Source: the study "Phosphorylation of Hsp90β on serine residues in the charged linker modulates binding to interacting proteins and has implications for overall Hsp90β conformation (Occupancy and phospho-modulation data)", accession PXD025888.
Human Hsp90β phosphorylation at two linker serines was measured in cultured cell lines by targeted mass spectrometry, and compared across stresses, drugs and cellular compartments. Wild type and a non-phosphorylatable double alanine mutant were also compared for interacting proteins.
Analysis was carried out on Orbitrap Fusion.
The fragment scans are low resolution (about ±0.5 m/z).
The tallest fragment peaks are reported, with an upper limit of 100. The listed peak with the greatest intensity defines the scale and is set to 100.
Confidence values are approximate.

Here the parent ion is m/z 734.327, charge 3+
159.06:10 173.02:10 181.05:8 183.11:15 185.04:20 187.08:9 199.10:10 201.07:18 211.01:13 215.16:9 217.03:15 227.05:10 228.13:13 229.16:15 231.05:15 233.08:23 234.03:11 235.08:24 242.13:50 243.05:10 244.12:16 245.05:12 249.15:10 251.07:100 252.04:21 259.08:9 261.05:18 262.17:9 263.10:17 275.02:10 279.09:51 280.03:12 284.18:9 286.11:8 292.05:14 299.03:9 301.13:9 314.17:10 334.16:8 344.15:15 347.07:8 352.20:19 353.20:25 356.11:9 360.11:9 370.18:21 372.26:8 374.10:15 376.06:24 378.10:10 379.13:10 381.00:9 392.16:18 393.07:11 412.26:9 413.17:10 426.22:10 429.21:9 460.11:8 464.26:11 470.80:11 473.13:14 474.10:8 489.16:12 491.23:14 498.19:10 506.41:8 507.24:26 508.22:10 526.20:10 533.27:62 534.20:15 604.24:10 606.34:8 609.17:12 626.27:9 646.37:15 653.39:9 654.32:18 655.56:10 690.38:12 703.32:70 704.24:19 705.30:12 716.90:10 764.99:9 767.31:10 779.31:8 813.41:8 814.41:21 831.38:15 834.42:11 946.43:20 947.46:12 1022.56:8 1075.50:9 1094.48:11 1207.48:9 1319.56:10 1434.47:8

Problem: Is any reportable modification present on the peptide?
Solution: Yes. Reportable: a heavy SILAC label on K18.

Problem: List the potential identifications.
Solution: DYLDFLDDEEDQGIYQSK(+8.01)
Assignment confidence: 99%
Competing matches: none

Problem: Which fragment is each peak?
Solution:
242.13,y2
251.07,a2
261.05,b2-H2O
279.09,b2
352.20,y3-H2O or y6^2+
353.20,y3-NH3
370.18,y3
374.10,b3-H2O
392.16,b3
489.16,b4-H2O
507.24,b4
508.22,b4 13C
533.27,y4
534.20,y4 13C
626.27,a5
646.37,y5
654.32,b5
703.32,y6
704.24,y6 13C
767.31,b6
813.41,y7-H2O
814.41,y7-NH3
831.38,y7
946.43,y8
947.46,y8 13C
1075.50,y9
1319.56,y11

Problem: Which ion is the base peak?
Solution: The peak at m/z 251.07 is assigned to a2, which represents the first 2 residues (DY), charge 1+, minus CO.

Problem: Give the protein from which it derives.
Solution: DNA replication licensing factor MCM3 (MCM3, P25205), residues 18 to 35.

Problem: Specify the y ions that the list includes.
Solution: y2, y3, y4, y5, y6, y7, y8, y9 and y11.

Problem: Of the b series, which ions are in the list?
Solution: b2, b3, b4, b5 and b6.